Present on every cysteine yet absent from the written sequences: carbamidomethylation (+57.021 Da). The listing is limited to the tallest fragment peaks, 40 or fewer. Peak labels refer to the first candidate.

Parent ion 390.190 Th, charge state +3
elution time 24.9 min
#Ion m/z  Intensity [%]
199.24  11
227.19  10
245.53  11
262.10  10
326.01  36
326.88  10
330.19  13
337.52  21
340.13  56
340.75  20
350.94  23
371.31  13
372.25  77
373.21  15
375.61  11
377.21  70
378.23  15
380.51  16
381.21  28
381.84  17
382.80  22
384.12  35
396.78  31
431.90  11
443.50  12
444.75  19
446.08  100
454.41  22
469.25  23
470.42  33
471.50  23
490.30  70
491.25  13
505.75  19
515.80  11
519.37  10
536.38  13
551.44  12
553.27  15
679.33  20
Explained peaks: 262.10 is y2 | 377.21 is y3 | 490.30 is y4 | 326.01 is y5^2 | 372.25 is b3 | 519.37 is b4 | 679.33 is b5 | 340.13 is b5^2 | 396.78 is b6^2 | 454.41 is b7^2 | 384.12 is p-H2O^3 | 373.21 is b3+i | 378.23 is y3+i | 491.25 is y4+i
Call: KWGFCLDSR (almost certain)
Formula: C52H77N15O14S | Calculated mass: 1167.5495 Da | Bond coverage: 5 of 8 | Organism: Equus caballus | Measured neutral mass: 1167.548 Da | Stretches of unproven order: K1-G3, S8-R9

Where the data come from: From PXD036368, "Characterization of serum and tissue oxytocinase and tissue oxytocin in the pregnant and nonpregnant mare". The sample was obtained from Equus caballus. Proteins were cut into peptides with trypsin. Run on Orbitrap Fusion. Expect fragment mass errors of up to 0.5 m/z.